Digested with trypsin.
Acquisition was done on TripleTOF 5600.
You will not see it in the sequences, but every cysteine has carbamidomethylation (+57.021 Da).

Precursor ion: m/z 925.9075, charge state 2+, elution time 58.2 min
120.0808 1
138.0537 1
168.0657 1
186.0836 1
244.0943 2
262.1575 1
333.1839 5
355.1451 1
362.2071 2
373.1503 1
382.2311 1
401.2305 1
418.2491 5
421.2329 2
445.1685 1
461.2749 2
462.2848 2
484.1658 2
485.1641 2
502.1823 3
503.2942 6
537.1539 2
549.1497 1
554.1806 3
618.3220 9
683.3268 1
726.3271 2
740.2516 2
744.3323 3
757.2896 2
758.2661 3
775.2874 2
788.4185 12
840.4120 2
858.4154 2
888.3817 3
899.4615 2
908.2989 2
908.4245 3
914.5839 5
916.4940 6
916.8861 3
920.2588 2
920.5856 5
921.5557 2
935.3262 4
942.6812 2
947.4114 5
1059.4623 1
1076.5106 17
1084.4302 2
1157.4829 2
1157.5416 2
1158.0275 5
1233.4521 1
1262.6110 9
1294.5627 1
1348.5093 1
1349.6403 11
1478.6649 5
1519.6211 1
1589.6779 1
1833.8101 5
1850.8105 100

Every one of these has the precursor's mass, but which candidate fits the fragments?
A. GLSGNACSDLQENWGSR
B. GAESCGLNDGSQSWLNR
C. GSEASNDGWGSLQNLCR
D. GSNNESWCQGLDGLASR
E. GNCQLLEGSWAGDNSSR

Result: D, GSNNESWCQGLDGLASR.

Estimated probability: 99%
What each peak is: 333.18 y_3; 373.15 b_4; 445.17 internal SNNE; 485.16 b_5-NH3; 502.18 b_5; 503.29 y_5; 618.32 y_6; 757.29 b_7-H2O; 758.27 b_7-NH3; 775.29 b_7; 788.42 y_8; 888.38 y_16-H2O++; 899.46 y_9-NH3; 916.49 y_9; 916.89 precursor-H2O++; 935.33 b_8; 1076.51 y_10; 1262.61 y_11; 1348.51 b_12; 1349.64 y_12; 1478.66 y_13; 1589.68 b_15; 1850.81 precursor